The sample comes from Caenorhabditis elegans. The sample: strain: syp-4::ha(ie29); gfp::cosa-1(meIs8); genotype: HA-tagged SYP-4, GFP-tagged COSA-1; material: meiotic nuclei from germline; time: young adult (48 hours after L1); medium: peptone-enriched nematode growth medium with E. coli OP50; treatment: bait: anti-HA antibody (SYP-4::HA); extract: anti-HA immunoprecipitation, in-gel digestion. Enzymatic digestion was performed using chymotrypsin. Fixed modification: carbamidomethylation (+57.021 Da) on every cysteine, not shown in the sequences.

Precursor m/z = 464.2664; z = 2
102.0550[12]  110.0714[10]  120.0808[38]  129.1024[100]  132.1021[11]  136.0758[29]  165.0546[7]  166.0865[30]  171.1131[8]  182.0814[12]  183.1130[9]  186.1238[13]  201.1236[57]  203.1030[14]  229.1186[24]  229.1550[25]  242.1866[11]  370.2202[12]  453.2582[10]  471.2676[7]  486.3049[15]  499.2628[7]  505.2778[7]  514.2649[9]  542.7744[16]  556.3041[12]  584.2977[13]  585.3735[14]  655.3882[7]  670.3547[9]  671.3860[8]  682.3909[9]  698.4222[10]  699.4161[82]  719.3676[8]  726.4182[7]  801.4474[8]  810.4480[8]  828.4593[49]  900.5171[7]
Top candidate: VENVRTPL
Assignment confidence: 0.90
Could also be: VENRSIPL (0.10)
More than one sequence is compatible with the scan.
Monoisotopic mass: 926.5185 Da; Mass error: -0.3 ppm; Matched intensity: 45%; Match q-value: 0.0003; Protein match: Uridine 5'-monophosphate synthase (umps-1, G5EDZ2); Stretches of unproven order: R5-T6
Peak identities (first sequence):
102.0550[12] [imm(E)]  110.0714[10] [n/a]  120.0808[38] [n/a]  129.1024[100] [n/a]  132.1021[11] [y1]  136.0758[29] [n/a]  165.0546[7] [n/a]  166.0865[30] [n/a]  171.1131[8] [n/a]  182.0814[12] [n/a]  183.1130[9] [n/a]  186.1238[13] [n/a]  201.1236[57] [a2]  203.1030[14] [n/a]  229.1186[24] [b2]  229.1550[25] [y2]  242.1866[11] [n/a]  370.2202[12] [int(NVR)]  453.2582[10] [n/a]  471.2676[7] [int(NVRT)]  486.3049[15] [y4]  499.2628[7] [int(ENVR)]  505.2778[7] [n/a]  514.2649[9] [n/a]  542.7744[16] [n/a]  556.3041[12] [n/a]  584.2977[13] [n/a]  585.3735[14] [y5]  655.3882[7] [n/a]  670.3547[9] [n/a]  671.3860[8] [n/a]  682.3909[9] [y6-NH3]  698.4222[10] [n/a]  699.4161[82] [y6]  719.3676[8] [n/a]  726.4182[7] [n/a]  801.4474[8] [n/a]  810.4480[8] [y7-H2O]  828.4593[49] [y7]  900.5171[7] [n/a]